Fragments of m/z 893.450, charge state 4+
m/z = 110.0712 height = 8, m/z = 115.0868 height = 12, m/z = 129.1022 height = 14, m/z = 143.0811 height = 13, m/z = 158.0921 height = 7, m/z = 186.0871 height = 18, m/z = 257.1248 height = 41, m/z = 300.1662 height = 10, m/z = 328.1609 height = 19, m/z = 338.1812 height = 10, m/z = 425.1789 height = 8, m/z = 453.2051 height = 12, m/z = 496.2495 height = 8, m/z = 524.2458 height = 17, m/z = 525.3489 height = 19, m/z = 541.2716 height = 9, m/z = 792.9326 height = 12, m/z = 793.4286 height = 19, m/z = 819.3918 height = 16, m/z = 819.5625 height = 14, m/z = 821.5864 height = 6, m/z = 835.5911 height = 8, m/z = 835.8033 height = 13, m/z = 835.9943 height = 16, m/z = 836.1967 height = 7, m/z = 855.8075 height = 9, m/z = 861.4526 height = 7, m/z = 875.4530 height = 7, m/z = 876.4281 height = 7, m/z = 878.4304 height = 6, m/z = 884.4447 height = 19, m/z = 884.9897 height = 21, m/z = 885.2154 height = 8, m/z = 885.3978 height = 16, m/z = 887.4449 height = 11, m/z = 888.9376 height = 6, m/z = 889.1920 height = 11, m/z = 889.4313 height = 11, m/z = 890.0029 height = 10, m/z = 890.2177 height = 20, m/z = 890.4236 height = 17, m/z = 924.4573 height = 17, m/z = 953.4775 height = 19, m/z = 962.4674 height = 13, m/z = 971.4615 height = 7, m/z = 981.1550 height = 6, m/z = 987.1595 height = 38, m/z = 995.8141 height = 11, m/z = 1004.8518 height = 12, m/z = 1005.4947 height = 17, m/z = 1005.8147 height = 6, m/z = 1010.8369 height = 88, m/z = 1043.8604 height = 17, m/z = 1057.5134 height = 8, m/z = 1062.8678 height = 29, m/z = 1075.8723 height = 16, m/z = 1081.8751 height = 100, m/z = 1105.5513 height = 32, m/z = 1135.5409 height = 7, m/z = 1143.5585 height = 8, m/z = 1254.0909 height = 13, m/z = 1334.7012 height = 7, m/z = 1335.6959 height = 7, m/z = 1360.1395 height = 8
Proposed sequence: AANAGGVATSGLEMSQNSQRLSWTREEVDHKLK
Match probability: 90%
Alternatives: none found
Modified residues: none; Molecular formula: C149H244N48O52S; Share of listed intensity explained: 56%; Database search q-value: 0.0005; From protein: Glutamate dehydrogenase (Amuc_2051, B2UP90); Protein's organism: Akkermansia muciniphila; Neutral mass: 3569.771 Da
Fragment ions:
m/z = 110.0712 height = 8 ion = immonium H, m/z = 115.0868 height = 12 ion = a2, m/z = 129.1022 height = 14 ion = y1-18, m/z = 143.0811 height = 13 ion = b2, m/z = 158.0921 height = 7 ion = int. AN-28, m/z = 186.0871 height = 18 ion = int. AN, m/z = 257.1248 height = 41 ion = b3, m/z = 300.1662 height = 10 ion = a4, m/z = 328.1609 height = 19 ion = b4, m/z = 338.1812 height = 10 ion = none, m/z = 425.1789 height = 8 ion = b6-17, m/z = 453.2051 height = 12 ion = none, m/z = 496.2495 height = 8 ion = none, m/z = 524.2458 height = 17 ion = b7-17, m/z = 525.3489 height = 19 ion = y4, m/z = 541.2716 height = 9 ion = b7, m/z = 792.9326 height = 12 ion = none, m/z = 793.4286 height = 19 ion = none, m/z = 819.3918 height = 16 ion = none, m/z = 819.5625 height = 14 ion = none, m/z = 821.5864 height = 6 ion = none, m/z = 835.5911 height = 8 ion = none, m/z = 835.8033 height = 13 ion = none, m/z = 835.9943 height = 16 ion = none, m/z = 836.1967 height = 7 ion = none, m/z = 855.8075 height = 9 ion = none, m/z = 861.4526 height = 7 ion = none, m/z = 875.4530 height = 7 ion = none, m/z = 876.4281 height = 7 ion = none, m/z = 878.4304 height = 6 ion = none, m/z = 884.4447 height = 19 ion = none, m/z = 884.9897 height = 21 ion = none, m/z = 885.2154 height = 8 ion = none, m/z = 885.3978 height = 16 ion = none, m/z = 887.4449 height = 11 ion = none, m/z = 888.9376 height = 6 ion = precursor-18(4+), m/z = 889.1920 height = 11 ion = precursor-17(4+), m/z = 889.4313 height = 11 ion = none, m/z = 890.0029 height = 10 ion = none, m/z = 890.2177 height = 20 ion = none, m/z = 890.4236 height = 17 ion = none, m/z = 924.4573 height = 17 ion = y23(3+), m/z = 953.4775 height = 19 ion = y24(3+), m/z = 962.4674 height = 13 ion = none, m/z = 971.4615 height = 7 ion = none, m/z = 981.1550 height = 6 ion = none, m/z = 987.1595 height = 38 ion = y25(3+), m/z = 995.8141 height = 11 ion = none, m/z = 1004.8518 height = 12 ion = none, m/z = 1005.4947 height = 17 ion = none, m/z = 1005.8147 height = 6 ion = none, m/z = 1010.8369 height = 88 ion = y26(3+), m/z = 1043.8604 height = 17 ion = y27(3+), m/z = 1057.5134 height = 8 ion = none, m/z = 1062.8678 height = 29 ion = y28(3+), m/z = 1075.8723 height = 16 ion = none, m/z = 1081.8751 height = 100 ion = y29(3+), m/z = 1105.5513 height = 32 ion = y30(3+), m/z = 1135.5409 height = 7 ion = none, m/z = 1143.5585 height = 8 ion = y31(3+), m/z = 1254.0909 height = 13 ion = none, m/z = 1334.7012 height = 7 ion = none, m/z = 1335.6959 height = 7 ion = none, m/z = 1360.1395 height = 8 ion = none

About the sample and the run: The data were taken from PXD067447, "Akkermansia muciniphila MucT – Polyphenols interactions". Sample: Akkermansia muciniphila ATCC BAA-835. Sample conditions: strain: MucT (ATCC BAA-835); material: cells; medium: basal medium; treatment: vehicle control; time: 21 h. Protease for the digest: trypsin. Tandem mass spectra were obtained on Orbitrap Exploris 480 by means of HCD fragmentation.